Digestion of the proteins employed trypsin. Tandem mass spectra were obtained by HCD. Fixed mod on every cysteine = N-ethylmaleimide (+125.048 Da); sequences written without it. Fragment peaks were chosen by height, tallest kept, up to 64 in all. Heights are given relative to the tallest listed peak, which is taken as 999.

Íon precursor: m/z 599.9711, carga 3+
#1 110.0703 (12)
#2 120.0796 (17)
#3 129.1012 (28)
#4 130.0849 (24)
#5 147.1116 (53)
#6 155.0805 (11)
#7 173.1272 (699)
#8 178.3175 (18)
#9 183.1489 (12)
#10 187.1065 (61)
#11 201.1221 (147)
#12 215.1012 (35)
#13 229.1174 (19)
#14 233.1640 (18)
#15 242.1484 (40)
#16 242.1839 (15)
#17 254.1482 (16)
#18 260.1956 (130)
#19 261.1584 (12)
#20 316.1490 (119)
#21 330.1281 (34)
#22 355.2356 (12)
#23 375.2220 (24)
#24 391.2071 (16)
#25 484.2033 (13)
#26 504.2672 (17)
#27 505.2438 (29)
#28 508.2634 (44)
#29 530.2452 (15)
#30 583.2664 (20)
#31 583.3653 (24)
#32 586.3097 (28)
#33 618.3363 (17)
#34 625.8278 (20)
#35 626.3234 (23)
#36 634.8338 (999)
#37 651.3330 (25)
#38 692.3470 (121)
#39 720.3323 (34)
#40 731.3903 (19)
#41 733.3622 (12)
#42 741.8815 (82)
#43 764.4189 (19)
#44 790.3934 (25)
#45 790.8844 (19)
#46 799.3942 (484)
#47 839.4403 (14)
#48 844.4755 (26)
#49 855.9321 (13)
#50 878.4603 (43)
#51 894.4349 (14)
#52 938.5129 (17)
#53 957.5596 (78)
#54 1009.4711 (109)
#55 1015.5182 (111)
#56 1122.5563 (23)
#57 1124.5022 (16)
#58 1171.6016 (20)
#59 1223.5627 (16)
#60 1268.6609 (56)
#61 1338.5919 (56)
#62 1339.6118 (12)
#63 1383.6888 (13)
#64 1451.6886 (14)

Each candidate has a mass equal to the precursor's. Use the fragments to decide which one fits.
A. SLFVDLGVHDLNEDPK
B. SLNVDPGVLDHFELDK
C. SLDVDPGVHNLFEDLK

C, i.e. SLDVDPGVHNLFEDLK. Totals of matched b and y ions: 4 for A, 8 for B and 21 for C.

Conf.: 99%
Annotated peaks: H immonium (110.07); F immonium (120.08); y_1-H2O (129.10); y_1-NH3 (130.08); y_1 (147.11); int. PG (155.08); a_2 (173.13); int. DV-CO (187.11); b_2 (201.12); int. DV (215.10); int. LD (229.12); int. LF-CO (233.16); y_2-H2O (242.18); int. PGV (254.15); y_2 (260.20); int. LF (261.16); b_3 (316.15); int. DVD (330.13); y_3 (375.22); int. PGVH (391.21); y_4 (504.27); y_8++ (508.26); b_5 (530.25); y_10++ (586.31); int. PGVHNL (618.34); y_11-H2O++ (625.83); y_11-NH3++ (626.32); y_11++ (634.83); y_5 (651.33); y_12++ (692.35); y_13-NH3++ (733.36); y_13++ (741.88); y_6 (764.42); y_14-H2O++ (790.39); y_14-NH3++ (790.88); y_14++ (799.39); y_15++ (855.93); y_7 (878.46); y_8 (1015.52); y_10 (1171.60); y_11 (1268.66); y_12 (1383.69)